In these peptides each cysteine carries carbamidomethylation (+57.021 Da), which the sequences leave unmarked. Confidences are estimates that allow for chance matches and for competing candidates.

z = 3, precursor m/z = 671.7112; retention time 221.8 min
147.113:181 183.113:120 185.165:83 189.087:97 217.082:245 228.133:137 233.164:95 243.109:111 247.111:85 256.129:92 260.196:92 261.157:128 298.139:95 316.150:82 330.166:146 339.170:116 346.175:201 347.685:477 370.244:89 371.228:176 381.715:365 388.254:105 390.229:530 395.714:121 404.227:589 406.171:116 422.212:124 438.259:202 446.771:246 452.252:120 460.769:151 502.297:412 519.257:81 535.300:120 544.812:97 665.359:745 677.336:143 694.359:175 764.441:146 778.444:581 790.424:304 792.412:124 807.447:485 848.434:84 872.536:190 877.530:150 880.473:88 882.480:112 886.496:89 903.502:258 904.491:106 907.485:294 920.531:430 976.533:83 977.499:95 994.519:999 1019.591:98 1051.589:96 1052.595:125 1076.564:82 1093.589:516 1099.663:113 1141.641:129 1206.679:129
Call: [+43.0058]-KTLGHNLLVSELYNQLK
Estimated probability: 0.99
Other possibilities: none found
Molecular formula: C90H149N25O27
Calculated mass: 2012.1055 Da
Precursor error: +3.1 ppm
Explained intensity: 71%
Bonds covered: 11 of 16
Protein match: Cullin-4A (CUL4A, Q13619)
Residues: 708-724
Protein's organism: Homo sapiens
Annotated peaks: 994.519 = y8, 665.359 = y5, 404.227 = b7 2+, 778.444 = y6, 1093.589 = y9, 807.447 = b7, 347.685 = b6 2+, 920.531 = b8, 502.297 = y4, 790.424 = b7-NH3, 907.485 = y7, 903.502 = b8-NH3, 217.082 = int(SE), 147.113 = y1, 371.228 = y3-NH3, 694.359 = b6, 460.769 = b8 2+, 330.166 = int(SEL), 677.336 = b6-NH3, 228.133 = int(NL), 1206.679 = y10, 422.212 = int(LGHN), 395.714 = b7-NH3 2+, 452.252 = b8-NH3 2+, 339.170 = b6-NH3 2+, 406.171 = int(YNQ), 243.109 = int(NQ), 388.254 = y3, 1019.591 = b9, 544.812 = b10-H2O 2+, 189.087 = int(SE-CO), 977.499 = y8-NH3, 298.139 = int(VSE-H2O), 256.129 = b2-NH3, 260.196 = y2, 370.244 = y3-H2O, 316.150 = int(VSE), 1076.564 = y9-NH3, 519.257 = int(LYNQ)

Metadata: Organism of origin: Homo sapiens. Recorded for this sample: strain: LoVo. Cleavage enzyme: trypsin. Precursors were fragmented using HCD.